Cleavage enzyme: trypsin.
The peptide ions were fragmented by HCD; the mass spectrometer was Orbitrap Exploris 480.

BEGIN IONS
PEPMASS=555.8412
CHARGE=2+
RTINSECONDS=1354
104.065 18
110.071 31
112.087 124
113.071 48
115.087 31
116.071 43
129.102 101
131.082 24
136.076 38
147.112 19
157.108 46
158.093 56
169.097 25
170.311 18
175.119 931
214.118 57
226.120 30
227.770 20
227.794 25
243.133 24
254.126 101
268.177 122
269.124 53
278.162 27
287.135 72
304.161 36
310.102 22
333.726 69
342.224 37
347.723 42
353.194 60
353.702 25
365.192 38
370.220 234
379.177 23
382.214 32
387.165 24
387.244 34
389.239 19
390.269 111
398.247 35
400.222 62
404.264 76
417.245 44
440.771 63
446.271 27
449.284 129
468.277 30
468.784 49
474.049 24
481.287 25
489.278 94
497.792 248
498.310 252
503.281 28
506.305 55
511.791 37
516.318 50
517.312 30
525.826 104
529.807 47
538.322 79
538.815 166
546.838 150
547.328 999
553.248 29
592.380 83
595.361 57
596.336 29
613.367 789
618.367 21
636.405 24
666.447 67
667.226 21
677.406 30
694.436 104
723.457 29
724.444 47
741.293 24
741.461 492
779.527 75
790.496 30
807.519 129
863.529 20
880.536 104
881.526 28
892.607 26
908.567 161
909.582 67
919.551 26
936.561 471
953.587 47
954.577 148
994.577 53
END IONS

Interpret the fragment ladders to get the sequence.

The neutral mass of the precursor (m/z 555.8412, 2+) is 1109.668 Da.

The y series goes from the C-terminus, and its starting value is water plus a proton (19.018):
y1 175.119: +156.101 = R
y2 304.161: +129.042 = E
y3 417.245: +113.084 = L/I
y4 516.318: +99.073 = V
y5 613.367: +97.049 = P
y6 741.461: +128.094 = K
The last y ion falls 369.21 short of MH+, which corresponds to a gap that this step does not resolve

The b ladder begins at 1.007 (a proton) and is read from the N-terminus:
b2 214.118: +213.111 = maybe G + R, or N + V; order not shown
b3 370.220: +156.102 = R
b4 498.310: +128.090 = K
b5 595.361: +97.051 = P
b6 694.436: +99.075 = V
b7 807.519: +113.083 = L/I
b8 936.561: +129.042 = E
Interval from the last b ion to the full peptide (MH+ less H2O): 156.10 = R

Partial sequence: (213.111 Da)RKPVLER. L is written for L/I.

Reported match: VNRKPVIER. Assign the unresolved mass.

VN weighs 213.111, for the gap of 213.111.
The peptide's calculated mass is 1109.667 Da.

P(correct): 99%
Annotated peaks: 547.33 [prec-NH3++], 175.12 [y1], 613.37 [y5], 741.46 [y6], 936.56 [b8], 498.31 [b4], 497.79 [y8-NH3++], 370.22 [b3], 908.57 [a8], 546.84 [prec-H2O++], 807.52 [b7], 449.28 [y7++], 112.09 [imm R-NH3], 694.44 [b6], 880.54 [y7-NH3], 404.26 [b7++], 779.53 [a7], 287.14 [y2-NH3], 440.77 [y7-NH3++], 400.22 [y3-NH3], 353.19 [b3-NH3], 214.12 [b2], 595.36 [b5], 158.09 [y1-NH3], 506.31 [y8++], 994.58 [y8-NH3], 516.32 [y4], 468.78 [b8++], 157.11 [y1-H2O], 417.25 [y3], 347.72 [b6++], 342.22 [a3], 304.16 [y2], 677.41 [b6-NH3], 790.50 [b7-NH3], 596.34 [y5-NH3], 723.46 [y6-H2O], 481.29 [b4-NH3], 243.13 [internal-IE]